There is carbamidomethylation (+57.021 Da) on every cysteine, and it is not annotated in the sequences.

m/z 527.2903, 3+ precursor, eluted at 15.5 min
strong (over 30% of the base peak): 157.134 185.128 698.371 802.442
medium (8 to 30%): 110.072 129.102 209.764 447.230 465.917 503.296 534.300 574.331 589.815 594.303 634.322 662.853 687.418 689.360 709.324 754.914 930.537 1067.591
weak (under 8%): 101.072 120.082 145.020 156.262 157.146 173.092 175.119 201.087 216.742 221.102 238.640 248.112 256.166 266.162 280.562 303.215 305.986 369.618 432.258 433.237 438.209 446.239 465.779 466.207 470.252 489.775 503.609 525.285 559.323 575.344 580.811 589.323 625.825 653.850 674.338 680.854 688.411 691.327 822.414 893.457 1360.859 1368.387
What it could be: {"ALAEQHKDIAAERK": "99%"}
Calculated mass: 1578.8478 Da; Precursor mass error: +0.8 ppm; From protein: Peptide chain release factor 1 (prfA, Q180Y2); Protein positions: 280-293; Species: Clostridioides difficile; Precursor neutral mass: 1578.849 Da; Residues whose order the peaks leave open: E4-Q5, R13-K14
Peak annotations: {"101.072": "imm Q", "110.072": "imm H", "129.102": "y1-H2O", "157.134": "a2", "173.092": "int. AE-CO", "185.128": "b2", "201.087": "int. AE", "256.166": "b3", "266.162": "int. HK", "303.215": "y2", "432.258": "y3", "447.230": "b8++", "465.779": "y8++", "465.917": "y12+++", "466.207": "int. AEQH", "503.296": "y4", "503.609": "y13+++", "534.300": "y9++", "574.331": "y5", "589.323": "y10-H2O++", "589.815": "y10-NH3++", "653.850": "y11-H2O++", "662.853": "y11++", "687.418": "y6", "689.360": "y12-H2O++", "698.371": "y12++", "754.914": "y13++", "802.442": "y7", "893.457": "b8", "930.537": "y8", "1067.591": "y9"}

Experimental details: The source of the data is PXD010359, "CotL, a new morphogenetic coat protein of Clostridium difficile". The material is from Clostridioides difficile 630. Recorded for this sample: strain: 630; material: spores; extract: total spore proteins, urea 8 M. Proteolysis: trypsin. The mass spectrometer used was Q Exactive HF, with HCD as the fragmentation method.